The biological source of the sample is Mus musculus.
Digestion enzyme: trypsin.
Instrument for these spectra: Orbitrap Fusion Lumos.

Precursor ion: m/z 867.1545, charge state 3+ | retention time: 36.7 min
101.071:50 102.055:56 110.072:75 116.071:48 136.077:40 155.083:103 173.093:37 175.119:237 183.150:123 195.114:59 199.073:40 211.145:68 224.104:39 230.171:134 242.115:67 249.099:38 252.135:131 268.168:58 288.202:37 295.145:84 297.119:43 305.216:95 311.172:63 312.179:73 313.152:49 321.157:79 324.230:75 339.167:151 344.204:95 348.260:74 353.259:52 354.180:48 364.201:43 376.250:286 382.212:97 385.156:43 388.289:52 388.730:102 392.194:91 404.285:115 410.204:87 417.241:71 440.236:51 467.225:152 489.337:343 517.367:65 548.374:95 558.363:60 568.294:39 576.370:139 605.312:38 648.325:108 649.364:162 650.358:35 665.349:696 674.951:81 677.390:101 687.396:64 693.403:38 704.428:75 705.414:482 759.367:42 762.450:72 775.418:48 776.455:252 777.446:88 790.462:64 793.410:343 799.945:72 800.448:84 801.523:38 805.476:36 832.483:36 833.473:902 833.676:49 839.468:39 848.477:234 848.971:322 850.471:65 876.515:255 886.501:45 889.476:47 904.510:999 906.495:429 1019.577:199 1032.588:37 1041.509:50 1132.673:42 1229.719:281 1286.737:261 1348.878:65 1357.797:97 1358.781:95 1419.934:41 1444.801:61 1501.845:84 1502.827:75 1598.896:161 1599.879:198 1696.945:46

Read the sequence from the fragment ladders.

Precursor m/z 867.1545 at 3+ works out to 2598.442 Da neutral mass.

y-ion ladder, read starting at the C-terminus, from H2O plus a proton (19.018):
y1 175.119: +156.101 = R
y2 312.179: +137.060 = H
y3 440.236: +128.057 = Q
y4 568.294: +128.058 = Q
y5 665.349: +97.055 = P
y6 793.410: +128.061 = Q
y7 906.495: +113.085 = L/I
y8 1019.577: +113.082 = L/I
y9 1132.673: +113.096 = L/I
y10 1229.719: +97.046 = P
y11 1286.737: +57.018 = G
y13 1444.801: +158.064 = a gap that fits A + S, or G + T (order open)
Delta mass, final y ion to intact peptide (MH+): 1154.65 = an unassigned stretch

b series, reading in from the N-terminus, initial value a proton (1.007):
b1 376.250: +375.243 = A with the terminal +304.21
b2 489.337: +113.087 = L/I
b3 576.370: +87.033 = S
b4 705.414: +129.044 = E
b5 776.455: +71.041 = A
b6 833.473: +57.018 = G
b7 904.510: +71.037 = A

Between the cleavages of b 904.510 and y 1444.801, by the precursor mass: 251.15 = an unassigned stretch

Reading, N- to C-terminus: (+304.21)-ALSEAGA[251.15][158.064]GPLLLQPQQHR (unresolved stretches are given as masses). L = Leu or Ile.

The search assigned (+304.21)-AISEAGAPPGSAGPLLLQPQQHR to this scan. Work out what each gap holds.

Gap 251.15 -> PPG (251.127)
Gap 158.064 -> SA (158.069)
The whole peptide comes to 2598.420 Da, against 2598.442 measured.

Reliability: confident
Assignments:
- imm. Q, 101.071
- imm. E, 102.055
- imm. H, 110.072
- int PG, 155.083
- y(1), 175.119
- int PL-28, 183.150
- int PP, 195.114
- int PL, 211.145
- int PGS-18, 224.104
- int PGS, 242.115
- int PPG, 252.135
- int GPL, 268.168
- cleaved tag, 305.216
- y(2), 312.179
- int PGSA, 313.152
- int PLL, 324.230
- int PPGS, 339.167
- a(1), 348.260
- int QPQ, 354.180
- b(1), 376.250
- int PPGSA, 410.204
- y(3), 440.236
- int PPGSAG, 467.225
- b(2), 489.337
- a(3), 548.374
- b(3)-18, 558.363
- y(4), 568.294
- b(3), 576.370
- y(5)-17, 648.325
- y(5), 665.349
- b(4)-18, 687.396
- b(4), 705.414
- b(5), 776.455
- y(6), 793.410
- y(15)^2, 799.945
- y(15)^2 iso1, 800.448
- a(6), 805.476
- b(6), 833.473
- y(16)-18^2, 839.468
- y(16)^2, 848.477
- y(16)^2 iso1, 848.971
- a(7), 876.515
- b(7)-18, 886.501
- y(7)-17, 889.476
- b(7), 904.510
- y(7), 906.495
- y(8), 1019.577
- y(9), 1132.673
- y(10), 1229.719
- y(11), 1286.737
- y(13), 1444.801
- y(14), 1501.845
- y(15), 1598.896